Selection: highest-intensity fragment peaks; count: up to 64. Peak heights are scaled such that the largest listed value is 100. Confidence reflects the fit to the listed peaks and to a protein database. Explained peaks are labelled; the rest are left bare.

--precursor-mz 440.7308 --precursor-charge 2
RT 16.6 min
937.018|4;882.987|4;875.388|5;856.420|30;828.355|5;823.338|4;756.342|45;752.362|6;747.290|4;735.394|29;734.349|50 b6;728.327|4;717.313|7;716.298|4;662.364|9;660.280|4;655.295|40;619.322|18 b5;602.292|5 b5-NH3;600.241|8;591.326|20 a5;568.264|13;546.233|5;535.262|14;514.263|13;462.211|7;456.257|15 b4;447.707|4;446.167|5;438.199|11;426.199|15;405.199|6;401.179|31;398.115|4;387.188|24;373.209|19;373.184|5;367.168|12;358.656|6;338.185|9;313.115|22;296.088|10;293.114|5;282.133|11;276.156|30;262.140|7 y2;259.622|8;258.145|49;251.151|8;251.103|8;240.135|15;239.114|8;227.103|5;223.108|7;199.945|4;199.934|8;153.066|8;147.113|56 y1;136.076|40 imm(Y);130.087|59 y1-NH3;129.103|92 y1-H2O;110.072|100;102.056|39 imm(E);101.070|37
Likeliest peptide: RIEGYDK - 70%
Neutral mass: 879.447 Da

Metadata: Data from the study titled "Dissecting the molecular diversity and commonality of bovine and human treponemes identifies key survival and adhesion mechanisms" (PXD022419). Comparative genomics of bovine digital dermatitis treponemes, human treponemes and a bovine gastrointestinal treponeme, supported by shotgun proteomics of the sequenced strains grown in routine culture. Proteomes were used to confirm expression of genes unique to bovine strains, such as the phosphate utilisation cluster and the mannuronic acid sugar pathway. Sample details: organism: Treponema phagedenis; material: cell pellet. The enzyme used for digestion was trypsin. Spectra were acquired on Q Exactive.